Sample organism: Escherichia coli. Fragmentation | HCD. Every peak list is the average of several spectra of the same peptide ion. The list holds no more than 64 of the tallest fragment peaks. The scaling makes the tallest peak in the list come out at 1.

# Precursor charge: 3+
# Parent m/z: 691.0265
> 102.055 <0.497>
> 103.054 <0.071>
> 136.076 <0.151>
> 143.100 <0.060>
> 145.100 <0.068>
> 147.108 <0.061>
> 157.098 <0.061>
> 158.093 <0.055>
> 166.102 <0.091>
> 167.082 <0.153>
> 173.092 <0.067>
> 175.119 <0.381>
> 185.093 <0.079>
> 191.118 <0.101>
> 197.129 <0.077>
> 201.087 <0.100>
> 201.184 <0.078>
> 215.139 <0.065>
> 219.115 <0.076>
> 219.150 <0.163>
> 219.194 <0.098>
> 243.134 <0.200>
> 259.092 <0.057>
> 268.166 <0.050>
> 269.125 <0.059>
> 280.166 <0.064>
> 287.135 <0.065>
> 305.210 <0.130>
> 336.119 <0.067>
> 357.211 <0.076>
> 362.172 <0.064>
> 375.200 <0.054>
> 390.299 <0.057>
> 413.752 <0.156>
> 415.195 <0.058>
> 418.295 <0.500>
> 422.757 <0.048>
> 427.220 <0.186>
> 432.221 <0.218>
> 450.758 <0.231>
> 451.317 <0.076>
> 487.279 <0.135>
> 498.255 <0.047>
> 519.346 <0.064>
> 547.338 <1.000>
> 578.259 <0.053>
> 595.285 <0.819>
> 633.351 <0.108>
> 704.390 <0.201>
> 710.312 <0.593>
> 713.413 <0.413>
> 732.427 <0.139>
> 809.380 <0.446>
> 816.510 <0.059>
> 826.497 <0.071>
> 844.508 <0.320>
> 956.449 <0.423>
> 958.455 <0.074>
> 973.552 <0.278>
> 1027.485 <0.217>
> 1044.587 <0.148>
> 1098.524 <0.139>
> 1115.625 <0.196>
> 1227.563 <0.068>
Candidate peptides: {"[+304.2054]-IEPSLEAAFVDYGAER": 0.99}
Molecular formula: C86[13C]7H143N22[15N]O30 | Taxon: Escherichia coli
Peaks accounted for: 102.055 is E immonium | 136.076 is Y immonium | 157.098 is int PS-CO | 158.093 is y1-NH3 | 167.082 is int PS-H2O | 173.092 is int EA-CO | 175.119 is y1 | 185.093 is int PS | 191.118 is int AF-CO | 201.087 is int EA | 215.139 is int LE-CO | 219.115 is int AF | 243.134 is int LE | 287.135 is y2-NH3 | 305.210 is whole tag | 336.119 is int DYG | 362.172 is int FVD | 375.200 is y3 | 390.299 is a1 | 415.195 is y4-NH3 | 418.295 is b1 | 427.220 is int EPSL | 432.221 is y4 | 498.255 is int PSLEA | 519.346 is a2 | 547.338 is b2 | 578.259 is y5-NH3 | 595.285 is y5 | 710.312 is y6 | 713.413 is b4-H2O | 809.380 is y7 | 816.510 is a5 | 826.497 is b5-H2O | 844.508 is b5 | 956.449 is y8 | 973.552 is b6 | 1027.485 is y9 | 1044.587 is b7 | 1098.524 is y10 | 1115.625 is b8 | 1227.563 is y11